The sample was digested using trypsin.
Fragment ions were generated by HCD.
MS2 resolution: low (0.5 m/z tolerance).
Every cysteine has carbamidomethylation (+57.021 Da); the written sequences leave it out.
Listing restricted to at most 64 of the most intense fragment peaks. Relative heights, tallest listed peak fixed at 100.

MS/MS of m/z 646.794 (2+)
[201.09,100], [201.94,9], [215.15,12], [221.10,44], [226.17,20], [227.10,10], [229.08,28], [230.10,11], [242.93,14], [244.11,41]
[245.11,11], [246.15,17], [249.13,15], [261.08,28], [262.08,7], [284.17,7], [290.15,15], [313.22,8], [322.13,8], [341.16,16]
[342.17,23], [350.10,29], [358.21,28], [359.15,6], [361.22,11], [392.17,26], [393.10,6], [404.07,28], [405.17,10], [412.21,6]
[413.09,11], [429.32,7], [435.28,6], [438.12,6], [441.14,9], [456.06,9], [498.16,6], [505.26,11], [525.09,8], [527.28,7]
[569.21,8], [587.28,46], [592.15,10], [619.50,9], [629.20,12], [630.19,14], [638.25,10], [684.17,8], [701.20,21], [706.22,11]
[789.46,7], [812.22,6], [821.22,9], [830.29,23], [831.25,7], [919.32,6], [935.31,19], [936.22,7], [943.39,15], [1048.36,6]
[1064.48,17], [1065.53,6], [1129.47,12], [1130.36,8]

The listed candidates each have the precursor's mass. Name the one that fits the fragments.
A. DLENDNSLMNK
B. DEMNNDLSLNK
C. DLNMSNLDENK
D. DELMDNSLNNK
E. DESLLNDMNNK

A: DLENDNSLMNK.

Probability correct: 0.99
Marked peaks:
201.09 a2
229.08 b2
244.11 y2-NH3
261.08 y2
358.21 b3
359.15 b3+i
392.17 y3
393.10 y3+i
505.26 y4
569.21 b5-H2O
587.28 b5
592.15 y5
684.17 b6-NH3
701.20 b6
706.22 y6
821.22 y7
935.31 y8
936.22 y8+i
1064.48 y9
1065.53 y9+i
1129.47 b10-NH3
1130.36 b10-NH3+i